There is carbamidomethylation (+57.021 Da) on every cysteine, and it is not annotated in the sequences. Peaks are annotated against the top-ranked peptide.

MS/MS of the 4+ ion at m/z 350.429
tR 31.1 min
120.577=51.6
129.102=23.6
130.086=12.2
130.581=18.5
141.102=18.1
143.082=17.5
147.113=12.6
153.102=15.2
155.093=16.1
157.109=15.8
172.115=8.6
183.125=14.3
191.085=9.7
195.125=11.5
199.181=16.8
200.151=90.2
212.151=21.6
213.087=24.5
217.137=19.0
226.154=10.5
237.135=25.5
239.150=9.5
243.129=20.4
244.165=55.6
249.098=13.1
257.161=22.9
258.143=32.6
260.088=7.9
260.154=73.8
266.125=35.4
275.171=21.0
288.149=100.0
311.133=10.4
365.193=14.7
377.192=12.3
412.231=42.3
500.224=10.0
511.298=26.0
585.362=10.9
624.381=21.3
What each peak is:
* 147.113 = y1
* 275.171 = y2
* 412.231 = y3
* 511.298 = y4
* 624.381 = y5
* 288.149 = b2
* 500.224 = b4
* 129.102 = y1-H2O
* 130.086 = y1-NH3
* 257.161 = y2-H2O
* 258.143 = y2-NH3
* 260.154 = a2
* 260.088 = internal DGS
* 365.193 = internal VHQ
Interpretation: RMPDGSMLVHQK
Confidence: 0.99
PTMs: none; Chemical formula: C58H99N19O17S2; Theoretical neutral mass: 1397.6908 Da; Explained intensity: 42%; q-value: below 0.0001; Stretches of unproven order: R1-M2, P3-D4, G5-M7

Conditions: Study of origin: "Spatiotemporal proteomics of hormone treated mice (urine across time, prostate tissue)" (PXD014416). The analysed material came from Mus musculus. The sample: material: prostate; treatment: untreated; time: 8 weeks. Digested with trypsin. Data were collected with HCD fragmentation on Q Exactive.